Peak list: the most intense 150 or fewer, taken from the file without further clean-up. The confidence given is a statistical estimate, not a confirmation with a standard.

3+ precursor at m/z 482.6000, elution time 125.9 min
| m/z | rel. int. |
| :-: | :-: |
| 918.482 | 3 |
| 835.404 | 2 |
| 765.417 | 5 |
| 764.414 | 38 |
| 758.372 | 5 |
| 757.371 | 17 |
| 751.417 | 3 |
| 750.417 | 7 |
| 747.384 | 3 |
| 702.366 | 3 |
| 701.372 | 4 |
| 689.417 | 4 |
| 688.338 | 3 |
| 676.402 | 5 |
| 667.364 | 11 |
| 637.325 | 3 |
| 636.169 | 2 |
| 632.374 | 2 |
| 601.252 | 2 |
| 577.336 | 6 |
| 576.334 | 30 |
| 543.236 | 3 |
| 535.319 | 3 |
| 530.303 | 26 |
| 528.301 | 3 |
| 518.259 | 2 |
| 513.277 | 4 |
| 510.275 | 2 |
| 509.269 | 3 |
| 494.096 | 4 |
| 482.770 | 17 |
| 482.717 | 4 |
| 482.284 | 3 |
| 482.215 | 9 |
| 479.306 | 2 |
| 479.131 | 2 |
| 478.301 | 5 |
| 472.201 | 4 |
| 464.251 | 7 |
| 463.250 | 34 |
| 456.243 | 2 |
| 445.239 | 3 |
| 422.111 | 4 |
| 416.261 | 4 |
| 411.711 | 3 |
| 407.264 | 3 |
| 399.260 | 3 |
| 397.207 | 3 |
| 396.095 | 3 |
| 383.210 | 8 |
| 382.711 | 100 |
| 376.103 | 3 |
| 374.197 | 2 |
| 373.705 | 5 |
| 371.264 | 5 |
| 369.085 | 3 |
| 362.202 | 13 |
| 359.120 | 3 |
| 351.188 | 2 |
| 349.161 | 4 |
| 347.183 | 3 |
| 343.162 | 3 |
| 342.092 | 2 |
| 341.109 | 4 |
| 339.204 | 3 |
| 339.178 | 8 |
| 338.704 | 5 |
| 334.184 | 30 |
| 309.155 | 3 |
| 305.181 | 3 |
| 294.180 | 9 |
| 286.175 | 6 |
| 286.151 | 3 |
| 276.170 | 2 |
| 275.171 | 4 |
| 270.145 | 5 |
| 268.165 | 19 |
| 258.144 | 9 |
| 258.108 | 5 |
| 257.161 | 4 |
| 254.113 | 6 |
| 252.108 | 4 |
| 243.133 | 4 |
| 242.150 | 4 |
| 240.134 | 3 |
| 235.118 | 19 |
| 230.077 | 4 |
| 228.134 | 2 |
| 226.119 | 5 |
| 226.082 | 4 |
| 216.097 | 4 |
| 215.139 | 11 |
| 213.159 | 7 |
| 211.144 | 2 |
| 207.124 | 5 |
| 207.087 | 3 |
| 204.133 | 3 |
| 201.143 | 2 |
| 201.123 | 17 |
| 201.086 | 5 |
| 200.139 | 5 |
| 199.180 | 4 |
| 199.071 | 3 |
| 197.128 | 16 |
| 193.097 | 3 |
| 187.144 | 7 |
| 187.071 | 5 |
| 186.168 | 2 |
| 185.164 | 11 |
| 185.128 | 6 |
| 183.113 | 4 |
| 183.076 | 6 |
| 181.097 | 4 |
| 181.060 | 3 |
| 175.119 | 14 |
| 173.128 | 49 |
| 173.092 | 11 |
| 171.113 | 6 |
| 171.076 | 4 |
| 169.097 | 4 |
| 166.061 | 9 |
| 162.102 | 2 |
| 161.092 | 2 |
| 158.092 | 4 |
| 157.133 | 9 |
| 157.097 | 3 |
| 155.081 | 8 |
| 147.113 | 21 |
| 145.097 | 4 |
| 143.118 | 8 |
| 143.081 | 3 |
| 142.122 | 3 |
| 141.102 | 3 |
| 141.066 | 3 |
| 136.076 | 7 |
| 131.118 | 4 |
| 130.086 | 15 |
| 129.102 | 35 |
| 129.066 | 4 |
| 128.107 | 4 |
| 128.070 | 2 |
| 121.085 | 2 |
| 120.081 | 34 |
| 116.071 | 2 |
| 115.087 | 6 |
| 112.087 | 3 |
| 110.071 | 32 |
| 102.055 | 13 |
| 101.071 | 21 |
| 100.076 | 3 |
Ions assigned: 101.071 immonium Q | 102.055 immonium E | 129.102 y1-H2O | 130.086 y1-NH3 | 147.113 y1 | 173.092 y3-NH3^2 | 187.144 a2 | 197.128 b2-H2O | 215.139 b2 | 257.161 y2-H2O | 258.144 y2-NH3 | 268.165 b3-H2O | 275.171 y2 | 286.175 b3 | 341.109 int END-H2O | 343.162 int NDL | 359.120 int END | 362.202 y3 | 371.264 a4 | 399.260 b4 | 445.239 y4-H2O | 456.243 int NDLI | 463.250 y4 | 464.251 y4 13C | 472.201 int IEND | 528.301 b5 | 576.334 y5 | 577.336 y5 13C | 689.417 y6 | 757.371 b7 | 758.372 b7 13C | 918.482 y8
Possible peptides:
1. ITAIENDLITSQK (0.99)
Modified residues: none
Error: +0.6 ppm
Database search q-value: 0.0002
Protein's organism: Brugia malayi
Neutral mass: 1444.778 Da
Likely interfering peptide: TVPHNLQR/2 at m/z 482.77, with 175.119 y1 | 201.123 b2 | 416.261 y3 | 530.303 y4 | 667.364 y5 | 764.414 y6

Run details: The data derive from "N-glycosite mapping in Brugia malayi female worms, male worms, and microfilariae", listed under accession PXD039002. The analysed material came from Brugia malayi. Sample details: material: whole worms; time: adult male; treatment: PNGase F deglycosylation in 18O water; extract: total tryptic peptides (no enrichment). The protease here was trypsin. Acquisition was done on Q Exactive.